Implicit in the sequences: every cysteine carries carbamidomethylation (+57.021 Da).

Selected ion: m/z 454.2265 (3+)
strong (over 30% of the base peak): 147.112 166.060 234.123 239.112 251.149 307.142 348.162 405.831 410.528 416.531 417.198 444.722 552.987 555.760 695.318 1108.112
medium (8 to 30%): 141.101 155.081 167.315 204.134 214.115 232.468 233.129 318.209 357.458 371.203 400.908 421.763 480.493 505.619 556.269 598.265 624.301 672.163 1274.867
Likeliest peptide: IHTGEKPYQCK
ID confidence: 50%
Runners-up: LHTGEKPYQCK (50%)
Assignments for the first candidate:
b2: 251.149
y5: 695.318
y5 2+: 348.162
y10 3+: 416.531
y2: 307.142
y1: 147.112
y9 2+: 555.760
y4: 598.265
y10 2+: 624.301

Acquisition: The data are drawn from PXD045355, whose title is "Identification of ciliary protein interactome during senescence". The specimen is from Homo sapiens. Cleaved with trypsin. Analysis was carried out on Q Exactive.